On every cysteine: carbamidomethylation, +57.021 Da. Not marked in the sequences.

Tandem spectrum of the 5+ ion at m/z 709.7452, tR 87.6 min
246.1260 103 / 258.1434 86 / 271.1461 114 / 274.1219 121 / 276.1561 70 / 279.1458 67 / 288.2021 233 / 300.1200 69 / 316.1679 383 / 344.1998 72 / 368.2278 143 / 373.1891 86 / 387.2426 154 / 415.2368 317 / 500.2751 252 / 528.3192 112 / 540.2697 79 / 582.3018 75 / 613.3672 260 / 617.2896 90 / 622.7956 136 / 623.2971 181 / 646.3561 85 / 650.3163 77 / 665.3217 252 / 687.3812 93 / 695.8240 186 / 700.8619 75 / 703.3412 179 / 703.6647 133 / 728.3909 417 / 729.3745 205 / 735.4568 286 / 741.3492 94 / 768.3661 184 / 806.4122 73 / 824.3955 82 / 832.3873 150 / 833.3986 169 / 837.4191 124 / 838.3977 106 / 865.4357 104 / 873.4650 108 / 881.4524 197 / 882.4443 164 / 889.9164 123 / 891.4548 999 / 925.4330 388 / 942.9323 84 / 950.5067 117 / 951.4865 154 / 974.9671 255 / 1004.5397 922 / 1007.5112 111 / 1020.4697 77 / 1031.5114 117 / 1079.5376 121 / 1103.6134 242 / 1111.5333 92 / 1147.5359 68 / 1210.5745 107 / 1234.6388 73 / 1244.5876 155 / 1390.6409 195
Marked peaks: y2-H2O at 258.14; y2 at 276.16; internal LQM at 373.19; internal LVAM at 415.24; b9(2+) at 540.27; y17(3+) at 617.29; y5 at 646.36; y18(3+) at 650.32; y13(2+) at 695.82; y20(3+) at 741.35; y15(2+) at 824.40; b7 at 838.40; y16(2+) at 889.92; y17(2+) at 925.43; b8 at 951.49; y18(2+) at 974.97; y9 at 1020.47; y19(2+) at 1031.51; b9 at 1079.54; y20(2+) at 1111.53; b10 at 1210.57; y13 at 1390.64
Candidates, best first: {"DVMQNHLLQMLCLVAMEKPATTGSDDVRDEK": "90%"}
Modified residues: only the fixed ones; Calculated monoisotopic mass: 3543.6830 Da; Matched intensity: 27%; Bond coverage: 14 of 30; Protein's organism: Mus musculus; Measured neutral mass: 3543.690 Da; Order taken from the database: D1-L7, E17-K18, P19-T22, G23-D26, V27-D29, E30-K31

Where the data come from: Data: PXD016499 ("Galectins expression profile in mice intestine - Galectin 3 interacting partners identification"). The sample material stems from Mus musculus. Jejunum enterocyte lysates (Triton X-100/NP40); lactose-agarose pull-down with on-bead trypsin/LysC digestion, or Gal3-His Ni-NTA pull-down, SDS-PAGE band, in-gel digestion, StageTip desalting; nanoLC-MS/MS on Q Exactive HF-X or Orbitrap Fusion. Experimental condition: strain: C57BL/6; material: jejunum enterocytes. Proteolysis was carried out with trypsin. Fragmentation technique: HCD.